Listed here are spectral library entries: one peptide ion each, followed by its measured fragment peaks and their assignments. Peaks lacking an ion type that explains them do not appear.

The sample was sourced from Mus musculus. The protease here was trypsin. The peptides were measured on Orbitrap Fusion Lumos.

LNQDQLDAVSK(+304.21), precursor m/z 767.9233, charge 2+
187.071	38	int DA
200.139	40	a2
211.107	91	b2-NH3
228.134	225	b2
229.118	31	int LD
243.108	231	int NQ
244.092	314	int QD
300.155	32	int LDA
305.214	130	tag ion
356.192	73	b3
357.176	77	int DQL
358.135	121	int NQD
372.150	116	int QDQ
451.319	369	y1
454.192	69	b4-NH3
471.219	78	b4
486.193	67	int NQDQ
520.339	33	y2-H2O
538.351	999	y2
582.251	61	b5-NH3
599.278	45	b5
637.419	332	y3
708.455	273	y4
823.482	326	y5
936.566	122	y6
1047.605	34	y7-NH3
Estimated confidence: high